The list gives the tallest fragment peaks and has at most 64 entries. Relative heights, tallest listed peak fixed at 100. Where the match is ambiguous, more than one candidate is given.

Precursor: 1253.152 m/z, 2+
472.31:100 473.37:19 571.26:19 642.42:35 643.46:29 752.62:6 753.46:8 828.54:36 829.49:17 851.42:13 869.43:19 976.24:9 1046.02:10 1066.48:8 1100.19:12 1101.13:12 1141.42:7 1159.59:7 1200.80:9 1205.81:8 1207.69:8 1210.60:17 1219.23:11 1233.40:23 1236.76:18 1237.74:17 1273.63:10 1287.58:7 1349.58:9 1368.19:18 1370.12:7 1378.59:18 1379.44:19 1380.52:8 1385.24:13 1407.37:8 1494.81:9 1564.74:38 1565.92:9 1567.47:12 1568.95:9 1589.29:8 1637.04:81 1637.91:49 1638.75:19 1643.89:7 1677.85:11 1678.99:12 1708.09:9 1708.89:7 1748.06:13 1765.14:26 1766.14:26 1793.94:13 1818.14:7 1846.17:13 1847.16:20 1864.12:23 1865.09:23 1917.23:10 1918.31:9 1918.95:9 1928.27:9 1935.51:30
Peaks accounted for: 472.31 -> y4, 571.26 -> y5 +V, 642.42 -> y6 +A, 828.54 -> y8 +SV, 1637.04 -> y16, 1708.09 -> y17 +A, 1765.14 -> y18 +G, 1928.27 -> y19 +Y, 869.43 -> b8, 1677.85 -> b16, 1864.12 -> b18 +SV, 1236.76 -> y12-H2O, 851.42 -> b8-H2O, 1846.17 -> b18-H2O, 1847.16 -> b18-NH3, 1748.06 -> y18-NH3 or b17-NH3, 473.37 -> y4 13C, 829.49 -> y8 13C, 1237.74 -> y12-H2O 13C, 1637.91 -> y16 13C, 1678.99 -> b16 13C, 1708.89 -> y17 13C, 1766.14 -> y18 13C, 1865.09 -> b18 13C
First choice: VTVDYYGAPTAINQLASVAVPEAR (prob. 90%)
Calculated monoisotopic mass: 2504.2911 Da
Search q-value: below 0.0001
Taxon: Eubacterium limosum
Observed mass: 2504.289 Da
Order taken from the database: V1-Y5, P9-A16, S17-V18, P21-R24

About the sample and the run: Sampled organism(s): Eubacterium limosum. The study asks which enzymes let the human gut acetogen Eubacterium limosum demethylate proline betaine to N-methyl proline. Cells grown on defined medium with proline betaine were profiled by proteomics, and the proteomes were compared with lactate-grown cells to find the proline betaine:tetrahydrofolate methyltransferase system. Sample details: strain: ATCC 8486; material: cells; medium: defined medium with 50 mM proline betaine; treatment: growth substrate proline betaine. Protein cleavage by trypsin. The instrument used was Orbitrap Fusion. Fragment m/z values are accurate only to about 0.5.